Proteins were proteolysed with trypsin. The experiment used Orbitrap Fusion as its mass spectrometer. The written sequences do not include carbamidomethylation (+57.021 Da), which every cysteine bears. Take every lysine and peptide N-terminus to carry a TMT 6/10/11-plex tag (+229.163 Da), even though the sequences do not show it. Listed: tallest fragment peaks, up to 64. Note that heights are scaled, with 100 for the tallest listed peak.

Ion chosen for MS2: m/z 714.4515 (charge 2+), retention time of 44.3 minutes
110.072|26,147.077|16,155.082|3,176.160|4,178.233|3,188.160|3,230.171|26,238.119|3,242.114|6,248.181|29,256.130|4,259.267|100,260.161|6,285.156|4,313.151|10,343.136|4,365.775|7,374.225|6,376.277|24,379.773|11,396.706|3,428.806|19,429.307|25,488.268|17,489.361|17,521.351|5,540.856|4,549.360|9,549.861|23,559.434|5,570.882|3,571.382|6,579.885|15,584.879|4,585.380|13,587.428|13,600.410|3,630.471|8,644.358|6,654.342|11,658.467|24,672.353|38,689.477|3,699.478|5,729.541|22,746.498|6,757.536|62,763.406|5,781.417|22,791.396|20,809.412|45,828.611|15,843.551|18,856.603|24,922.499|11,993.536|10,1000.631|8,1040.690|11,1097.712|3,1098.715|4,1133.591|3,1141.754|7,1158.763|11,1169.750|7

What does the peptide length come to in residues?
Residue count: 10.

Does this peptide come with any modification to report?
None to report.

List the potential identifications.
KAVVPSGAIQ (prob. 99%)

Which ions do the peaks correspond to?
y1: 147.08
y2: 260.16
b1: 587.43
b2: 658.47
b3: 757.54
b4: 856.60
b6: 1040.69
b7: 1097.71
b7++: 549.36
b8++: 584.88
y7-NH3: 654.34
a1: 559.43
a2: 630.47
a3: 729.54
a4: 828.61
internal-PSG: 242.11
internal-PSGA: 313.15
cleaved tag: 230.17
b7 M+1: 1098.72

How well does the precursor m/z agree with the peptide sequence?
Compared with the calculated m/z (714.4529), the error amounts to -2.0 ppm.

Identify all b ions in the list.
b1, b2, b3, b4, b6, b7 and b8.

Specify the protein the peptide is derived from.
UDP-glucose 6-dehydrogenase YwqF (ywqF, P96718), residues 431 to 440.

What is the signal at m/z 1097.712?
You are looking at b7 at m/z 1097.712, which corresponds to the first 7 residues (KAVVPSG), charge 1+.